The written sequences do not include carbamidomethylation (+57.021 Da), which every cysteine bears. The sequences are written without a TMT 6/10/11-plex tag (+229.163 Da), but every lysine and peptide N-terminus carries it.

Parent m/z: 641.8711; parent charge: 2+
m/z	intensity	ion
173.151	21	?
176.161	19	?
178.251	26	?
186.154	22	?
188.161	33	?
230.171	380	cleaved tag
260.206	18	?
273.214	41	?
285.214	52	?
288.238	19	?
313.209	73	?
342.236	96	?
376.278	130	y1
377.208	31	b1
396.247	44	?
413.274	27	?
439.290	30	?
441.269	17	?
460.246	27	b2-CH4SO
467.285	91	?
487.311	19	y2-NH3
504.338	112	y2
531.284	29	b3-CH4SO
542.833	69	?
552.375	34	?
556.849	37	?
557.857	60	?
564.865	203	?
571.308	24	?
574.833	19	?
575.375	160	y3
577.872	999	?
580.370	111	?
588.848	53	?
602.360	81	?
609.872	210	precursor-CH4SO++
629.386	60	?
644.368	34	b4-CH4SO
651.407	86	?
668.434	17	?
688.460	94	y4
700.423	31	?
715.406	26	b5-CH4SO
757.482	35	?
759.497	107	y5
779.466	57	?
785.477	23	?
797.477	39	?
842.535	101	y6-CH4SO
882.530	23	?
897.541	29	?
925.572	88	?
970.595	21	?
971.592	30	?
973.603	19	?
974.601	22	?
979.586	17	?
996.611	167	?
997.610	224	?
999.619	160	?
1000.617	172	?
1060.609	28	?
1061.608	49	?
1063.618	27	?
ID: M[+15.9949]M[+15.9949]ALAQK (fairly high, 90%)
Modifications: oxidation on M1 and oxidation on M2; Molecular formula: C49[13C]8H101N11[15N]2O15S2; Calculated monoisotopic mass: 1281.7191 Da; Mass error: +6.7 ppm; Matched intensity: 28%; Order not fixed by the main ion series: none

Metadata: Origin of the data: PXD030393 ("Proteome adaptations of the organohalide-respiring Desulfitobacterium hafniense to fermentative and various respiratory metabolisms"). Source species: Desulfitobacterium hafniense DCB-2. Recorded for this sample: strain: DCB-2; material: cells; extract: OFF-Gel peptide fraction; fraction: 12. The peptides come from proteins digested with trypsin. Setup: Orbitrap Fusion Lumos, HCD.